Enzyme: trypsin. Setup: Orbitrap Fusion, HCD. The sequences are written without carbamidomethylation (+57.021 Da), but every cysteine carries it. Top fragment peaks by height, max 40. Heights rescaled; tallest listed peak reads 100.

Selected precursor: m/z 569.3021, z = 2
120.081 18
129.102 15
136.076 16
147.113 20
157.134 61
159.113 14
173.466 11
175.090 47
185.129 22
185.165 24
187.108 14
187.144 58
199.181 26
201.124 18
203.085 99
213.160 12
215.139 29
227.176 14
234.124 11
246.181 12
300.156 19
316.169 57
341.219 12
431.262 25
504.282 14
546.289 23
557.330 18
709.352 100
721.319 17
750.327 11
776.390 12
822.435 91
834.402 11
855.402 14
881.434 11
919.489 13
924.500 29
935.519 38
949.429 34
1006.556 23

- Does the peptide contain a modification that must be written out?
  The answer is no.

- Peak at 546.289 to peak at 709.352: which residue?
  The two peaks differ by 163.063; this matches tyrosine (Y), residue mass 163.063.

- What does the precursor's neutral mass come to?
  1136.590 Da. Working: subtract the proton mass 1.00728 from the m/z, then multiply by 2.

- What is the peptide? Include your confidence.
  {"MAIIYDGQVK": "99%"}

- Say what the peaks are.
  {"147.113": "y1", "246.181": "y2", "431.262": "y4", "546.289": "y5", "709.352": "y6", "822.435": "y7", "935.519": "y8", "1006.556": "y9", "203.085": "b2", "316.169": "b3", "129.102": "y1-H2O", "175.090": "a2", "157.134": "internal AI-CO", "185.129": "internal AI", "199.181": "internal II-CO", "227.176": "internal II", "136.076": "imm(Y)"}

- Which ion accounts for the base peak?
  The signal at m/z 709.352 corresponds to y6, namely the last 6 residues (YDGQVK), charge 1+.